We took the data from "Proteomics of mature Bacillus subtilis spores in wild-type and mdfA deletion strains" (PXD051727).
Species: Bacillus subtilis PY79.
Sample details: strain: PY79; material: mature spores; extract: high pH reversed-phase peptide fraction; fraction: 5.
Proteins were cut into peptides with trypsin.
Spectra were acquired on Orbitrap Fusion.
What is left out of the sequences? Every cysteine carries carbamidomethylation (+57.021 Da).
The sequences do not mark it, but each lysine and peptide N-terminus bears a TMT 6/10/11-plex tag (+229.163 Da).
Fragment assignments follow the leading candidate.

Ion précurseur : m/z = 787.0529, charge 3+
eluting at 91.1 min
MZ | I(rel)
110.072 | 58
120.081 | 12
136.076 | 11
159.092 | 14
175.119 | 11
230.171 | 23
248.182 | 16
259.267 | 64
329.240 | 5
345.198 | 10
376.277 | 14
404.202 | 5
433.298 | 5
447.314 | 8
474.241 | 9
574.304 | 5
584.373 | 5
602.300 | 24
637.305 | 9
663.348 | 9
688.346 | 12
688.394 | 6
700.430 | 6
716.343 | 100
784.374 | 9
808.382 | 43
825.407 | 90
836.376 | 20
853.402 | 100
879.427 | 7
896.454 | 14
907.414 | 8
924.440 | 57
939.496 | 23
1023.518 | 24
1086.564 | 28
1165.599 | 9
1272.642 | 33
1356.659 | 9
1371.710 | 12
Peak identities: 175.119: y1 +R; 879.427: y13(2+); 345.198: b1 +D; 474.241: b2 +E; 602.300: b3 +Q; 716.343: b4 +N; 853.402: b5 +H; 924.440: b6 +A; 1023.518: b7 +V; 1356.659: b9 +WF; 663.348: y5-CH4SO; 939.496: y7-CH4SO; 1086.564: y8-CH4SO; 1272.642: y9-CH4SO; 1371.710: y10-CH4SO; 836.376: b5-NH3; 907.414: b6-NH3; 574.304: a3; 688.346: a4; 825.407: a5; 110.072: imm H; 120.081: imm F; 136.076: imm Y; 159.092: imm W; 230.171: tag ion
Best hit: DEQNHAVWFLYYLM[Oxidation]ER (confidence 0.99)
Molecular formula: C106[13C]4H156N25[15N]O30S
Mass error: +2.7 ppm
Bond coverage: 9 of 15
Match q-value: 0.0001
Residues whose order the peaks leave open: W8-F9, L10-E15